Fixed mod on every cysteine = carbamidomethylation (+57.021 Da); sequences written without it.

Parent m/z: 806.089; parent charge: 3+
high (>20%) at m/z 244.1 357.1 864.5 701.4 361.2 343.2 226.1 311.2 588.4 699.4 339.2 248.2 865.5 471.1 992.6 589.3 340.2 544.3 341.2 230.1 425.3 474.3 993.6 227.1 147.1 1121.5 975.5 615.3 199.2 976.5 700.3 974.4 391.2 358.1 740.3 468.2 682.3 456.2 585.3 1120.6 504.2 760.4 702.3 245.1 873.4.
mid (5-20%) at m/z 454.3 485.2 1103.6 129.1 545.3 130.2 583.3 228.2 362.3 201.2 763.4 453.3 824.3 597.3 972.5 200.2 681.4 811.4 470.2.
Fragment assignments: 147.1 = y1, 248.2 = y2, 361.2 = y3, 474.3 = y4, 588.4 = y5, 701.4 = y6, 864.5 = y7, 992.6 = y8, 1120.6 = y9, 244.1 = b2, 357.1 = b3, 470.2 = b4, 699.4 = b6, 585.3 = b10++, 129.1 = y1-H2O, 343.2 = y3-H2O, 975.5 = y8-NH3, 1103.6 = y9-NH3, 339.2 = b3-H2O, 453.3 = b4-NH3, 682.3 = b6-NH3 or y11++, 358.1 = b3 isotope, 362.3 = y3 isotope, 700.3 = b6 isotope, 702.3 = y6 isotope, 865.5 = y7 isotope
Putative peptide: ENIINDLQNNQQQYLNILTK
Assignment confidence: high, 99%
Molecular formula: C104H170N30O36 | Explained intensity: 51% | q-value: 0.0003 | Neutral mass: 2415.245 Da | Order not shown by the fragments: E1-N2, N5-D6, L7-N10

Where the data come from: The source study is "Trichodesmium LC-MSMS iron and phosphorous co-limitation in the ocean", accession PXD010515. organism=Trichodesmium erythraeum IMS101. Sample conditions: strain: IMS101. The digest was prepared with trypsin. Measurements were performed with Orbitrap Fusion as the instrument. Fragment masses are of low resolution, good to about 0.5 m/z.